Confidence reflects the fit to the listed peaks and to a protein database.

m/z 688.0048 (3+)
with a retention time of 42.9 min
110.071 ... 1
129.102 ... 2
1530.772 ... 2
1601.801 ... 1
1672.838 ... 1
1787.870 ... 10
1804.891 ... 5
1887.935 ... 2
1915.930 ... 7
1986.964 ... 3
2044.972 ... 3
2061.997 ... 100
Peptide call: [Gln->pyro-Glu]-QAGKEAEKLGQGVNHAADQAG (90%)
Monoisotopic mass: 2060.9875 Da; Error: +2.4 ppm; Bonds covered: 6 of 20; Species: Homo sapiens; Observed mass: 2060.993 Da; Order not fixed by the main ion series: Q1-H15
Peak assignments:
b15	1530.772
b16	1601.801
b17	1672.838
b18	1787.870
b19	1915.930
b20	1986.964
y18-H2O	1804.891
a19	1887.935
precursor	2061.997
Imm-H	110.071

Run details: Material from Homo sapiens was analysed. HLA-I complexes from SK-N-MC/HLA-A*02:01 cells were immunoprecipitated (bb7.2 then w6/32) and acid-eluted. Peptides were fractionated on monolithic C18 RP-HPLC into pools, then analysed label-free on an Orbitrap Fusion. Sample details: run type: fraction series; strain: SK-N-MC expressing HLA-A*02:01; material: cells; health: Ewing sarcoma; treatment: untreated; extract: HLA class I peptides (bb7.2 immunoprecipitation); fraction: 7. No protease was used to prepare these peptides. The spectra were recorded on Orbitrap Fusion.